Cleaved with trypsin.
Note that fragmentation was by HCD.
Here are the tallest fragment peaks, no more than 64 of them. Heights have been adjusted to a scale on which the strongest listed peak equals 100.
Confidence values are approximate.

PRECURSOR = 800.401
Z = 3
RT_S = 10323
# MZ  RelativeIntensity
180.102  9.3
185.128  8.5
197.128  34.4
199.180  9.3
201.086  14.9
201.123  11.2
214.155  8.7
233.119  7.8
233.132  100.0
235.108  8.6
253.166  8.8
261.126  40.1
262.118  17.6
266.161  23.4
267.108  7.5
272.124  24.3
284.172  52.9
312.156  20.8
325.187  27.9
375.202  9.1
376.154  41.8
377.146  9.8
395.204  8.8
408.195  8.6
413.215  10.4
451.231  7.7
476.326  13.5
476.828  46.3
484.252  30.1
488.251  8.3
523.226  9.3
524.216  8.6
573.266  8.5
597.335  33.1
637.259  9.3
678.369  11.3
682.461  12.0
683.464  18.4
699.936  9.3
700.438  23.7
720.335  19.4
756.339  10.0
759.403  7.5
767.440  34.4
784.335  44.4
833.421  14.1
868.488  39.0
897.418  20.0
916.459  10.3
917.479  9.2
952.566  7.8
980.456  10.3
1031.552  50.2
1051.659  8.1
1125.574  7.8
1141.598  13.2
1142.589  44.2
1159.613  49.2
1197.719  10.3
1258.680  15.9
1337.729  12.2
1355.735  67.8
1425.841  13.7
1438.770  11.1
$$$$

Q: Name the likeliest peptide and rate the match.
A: M[+15.9949]IDFGGFLM[+15.9949]PVQYTGIIAEHK
Confidence in the match: confident, 99%

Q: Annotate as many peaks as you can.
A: 185.128 internal-IA | 197.128 b2-CH4SO | 201.086 internal-AE | 233.132 a2 | 261.126 b2 | 262.118 internal-FGG | 266.161 y2-H2O | 267.108 internal-EH | 284.172 y2 | 312.156 b3-CH4SO | 325.187 internal-PVQ | 375.202 internal-GGFL | 376.154 b3 | 377.146 internal-DFGG | 395.204 y3-H2O | 408.195 internal-FLM[+15.9949] | 413.215 y3 | 451.231 internal-IAEH | 484.252 y4 | 488.251 internal-PVQY | 523.226 b4 | 573.266 b6-CH4SO | 597.335 y5 | 637.259 b6 | 678.369 y12^2 | 720.335 b7-CH4SO | 756.339 a7 | 767.440 y7 | 784.335 b7 | 833.421 b8-CH4SO | 868.488 y8 | 897.418 b8 | 980.456 b9-CH4SO | 1031.552 y9 | 1141.598 y10-H2O | 1142.589 y10-NH3 | 1159.613 y10 | 1258.680 y11 | 1337.729 y12-H2O | 1355.735 y12 | 1438.770 y13-CH4SO

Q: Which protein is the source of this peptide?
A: Aminomethyltransferase (gcvT, Q8KBJ9), residues 17 to 37.

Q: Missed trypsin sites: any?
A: No.